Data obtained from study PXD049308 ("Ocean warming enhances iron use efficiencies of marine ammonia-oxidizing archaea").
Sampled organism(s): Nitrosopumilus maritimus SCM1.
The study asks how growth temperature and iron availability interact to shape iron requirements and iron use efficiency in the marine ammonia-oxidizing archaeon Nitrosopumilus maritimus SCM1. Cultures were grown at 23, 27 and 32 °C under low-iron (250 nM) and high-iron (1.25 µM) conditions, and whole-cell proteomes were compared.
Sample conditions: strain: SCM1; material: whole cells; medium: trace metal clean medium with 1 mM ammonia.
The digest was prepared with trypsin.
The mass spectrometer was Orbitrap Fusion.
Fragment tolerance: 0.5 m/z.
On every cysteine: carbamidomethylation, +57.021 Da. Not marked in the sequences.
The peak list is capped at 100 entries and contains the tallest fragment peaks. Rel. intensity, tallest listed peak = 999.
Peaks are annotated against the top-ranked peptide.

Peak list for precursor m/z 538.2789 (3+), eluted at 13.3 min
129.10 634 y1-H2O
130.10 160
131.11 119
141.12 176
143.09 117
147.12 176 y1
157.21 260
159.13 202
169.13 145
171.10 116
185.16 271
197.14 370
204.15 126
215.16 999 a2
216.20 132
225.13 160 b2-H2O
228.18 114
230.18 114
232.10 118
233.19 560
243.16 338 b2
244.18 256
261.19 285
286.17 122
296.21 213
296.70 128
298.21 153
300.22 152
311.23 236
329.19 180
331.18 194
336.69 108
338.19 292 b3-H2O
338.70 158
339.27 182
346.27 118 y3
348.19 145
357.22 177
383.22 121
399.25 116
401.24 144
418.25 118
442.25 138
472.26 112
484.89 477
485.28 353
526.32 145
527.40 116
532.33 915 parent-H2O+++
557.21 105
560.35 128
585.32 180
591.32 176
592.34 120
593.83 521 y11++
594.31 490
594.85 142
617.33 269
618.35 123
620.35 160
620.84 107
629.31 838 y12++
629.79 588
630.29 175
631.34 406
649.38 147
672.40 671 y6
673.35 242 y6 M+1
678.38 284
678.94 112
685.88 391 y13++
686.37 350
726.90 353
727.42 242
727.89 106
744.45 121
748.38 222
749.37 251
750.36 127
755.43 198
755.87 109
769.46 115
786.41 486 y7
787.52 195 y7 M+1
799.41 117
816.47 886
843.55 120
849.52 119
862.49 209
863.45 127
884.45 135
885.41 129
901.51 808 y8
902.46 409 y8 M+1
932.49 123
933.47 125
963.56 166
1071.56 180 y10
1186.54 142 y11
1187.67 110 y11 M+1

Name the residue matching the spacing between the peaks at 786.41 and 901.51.
Delta = 115.10; match: aspartate (D) (residue mass 115.03).

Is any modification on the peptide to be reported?
The answer is no.

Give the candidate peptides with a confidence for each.
EIIADGIDNPNDAKK (99%)

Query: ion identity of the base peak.
For m/z 215.16, the assignment is a2: the first 2 residues (EI), charge 1+, minus CO.

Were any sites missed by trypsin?
1, on the C-terminal side of K14.

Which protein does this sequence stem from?
Uncharacterized protein (Nmar_1127, A9A4P5), residues 188 to 202.